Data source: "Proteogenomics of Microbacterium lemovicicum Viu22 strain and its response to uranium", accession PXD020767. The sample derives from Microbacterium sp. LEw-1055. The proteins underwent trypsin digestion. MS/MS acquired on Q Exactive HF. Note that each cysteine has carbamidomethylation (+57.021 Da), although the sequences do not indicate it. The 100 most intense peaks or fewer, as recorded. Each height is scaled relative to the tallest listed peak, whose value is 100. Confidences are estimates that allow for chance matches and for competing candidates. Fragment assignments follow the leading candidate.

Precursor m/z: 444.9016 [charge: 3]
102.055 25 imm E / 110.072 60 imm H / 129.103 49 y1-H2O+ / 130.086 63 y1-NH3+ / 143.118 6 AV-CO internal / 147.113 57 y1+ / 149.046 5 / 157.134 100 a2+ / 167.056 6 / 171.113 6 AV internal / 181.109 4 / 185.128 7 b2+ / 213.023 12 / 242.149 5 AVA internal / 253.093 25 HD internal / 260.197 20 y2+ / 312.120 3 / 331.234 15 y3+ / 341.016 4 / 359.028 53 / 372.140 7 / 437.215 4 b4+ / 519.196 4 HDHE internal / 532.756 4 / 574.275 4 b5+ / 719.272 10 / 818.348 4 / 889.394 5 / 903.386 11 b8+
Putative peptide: AIHDHEEAVALK 99%
Modified residues: none; Chemical formula: C58H93N17O19; Theoretical neutral mass: 1331.6834 Da; Matched intensity: 80%; Bonds covered: 7 of 11; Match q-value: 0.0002; Order not shown by the fragments: A1-I2, H3-D4, E6-A8